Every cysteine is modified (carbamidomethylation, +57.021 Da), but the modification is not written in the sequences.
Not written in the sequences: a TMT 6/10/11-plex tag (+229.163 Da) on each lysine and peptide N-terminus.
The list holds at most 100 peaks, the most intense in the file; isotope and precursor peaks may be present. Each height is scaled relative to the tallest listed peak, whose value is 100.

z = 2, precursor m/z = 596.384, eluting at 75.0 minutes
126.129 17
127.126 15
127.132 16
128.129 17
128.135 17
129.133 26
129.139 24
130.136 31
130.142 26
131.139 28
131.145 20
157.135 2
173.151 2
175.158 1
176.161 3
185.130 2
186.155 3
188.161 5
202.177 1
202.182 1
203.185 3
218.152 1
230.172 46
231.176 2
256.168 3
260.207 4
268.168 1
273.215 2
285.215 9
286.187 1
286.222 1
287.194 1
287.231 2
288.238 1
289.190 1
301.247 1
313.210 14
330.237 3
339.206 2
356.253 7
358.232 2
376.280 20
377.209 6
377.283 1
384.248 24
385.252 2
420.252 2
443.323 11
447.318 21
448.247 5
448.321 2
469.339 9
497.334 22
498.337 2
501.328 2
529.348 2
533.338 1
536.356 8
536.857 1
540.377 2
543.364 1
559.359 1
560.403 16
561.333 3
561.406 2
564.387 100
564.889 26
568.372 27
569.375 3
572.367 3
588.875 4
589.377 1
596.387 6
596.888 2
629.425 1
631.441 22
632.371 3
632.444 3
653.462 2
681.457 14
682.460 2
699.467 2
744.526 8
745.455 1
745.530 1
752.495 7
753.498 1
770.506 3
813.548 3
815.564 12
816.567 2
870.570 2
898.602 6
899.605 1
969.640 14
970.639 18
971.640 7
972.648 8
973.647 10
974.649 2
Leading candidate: M(ox)AIALAK
Certainty: 99%
Alternatives: -
Modified residues: oxidation on M1
Formula: C48[13C]8H100N10[15N]2O13S
Monoisotopic mass: 1190.7463 Da
Protein: IMP dehydrogenase (Dhaf_3214, B8G1I1)
Location: 67-73
Precursor neutral mass: 1190.753 Da
Peak assignments:
precursor-CH4SO++ 564.387
whole tag 230.172
reporter 130.136
reporter 131.139
b4-CH4SO 568.372
reporter 129.133
reporter 130.142
precursor-CH4SO++ isotope 564.889
reporter 129.139
b2-CH4SO 384.248
y4 631.441
b3-CH4SO 497.334
y2 447.318
reporter 131.145
y1 376.280
reporter 128.135
reporter 126.129
reporter 128.129
reporter 127.132
y3 560.403
reporter 127.126
b5-CH4SO 681.457
y6 815.564
y5 744.526
b6-CH4SO 752.495
precursor++ 596.387
b1 377.209
b2 448.247
b4-CH4SO isotope 569.375
y4 isotope 632.444
int. AIA 256.168
b4 632.371
b3 561.333
y6 isotope 816.567
b3-CH4SO isotope 498.337
b5-CH4SO isotope 682.460
precursor++ isotope 596.888
y3 isotope 561.406
y2 isotope 448.321
a2 420.252
b2-CH4SO isotope 385.252
whole tag isotope 231.176
a3 533.338
b5 745.455
y1 isotope 377.283
y5 isotope 745.530
b6-CH4SO isotope 753.498

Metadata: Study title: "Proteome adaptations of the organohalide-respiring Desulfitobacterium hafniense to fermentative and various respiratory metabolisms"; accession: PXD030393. The biological source of the sample is Desulfitobacterium hafniense DCB-2. Sample conditions: strain: DCB-2; material: cells; extract: OFF-Gel peptide fraction; fraction: 12. The protein sample was treated with trypsin for digestion. The peptide ions were fragmented by HCD; the mass spectrometer was Orbitrap Fusion Lumos.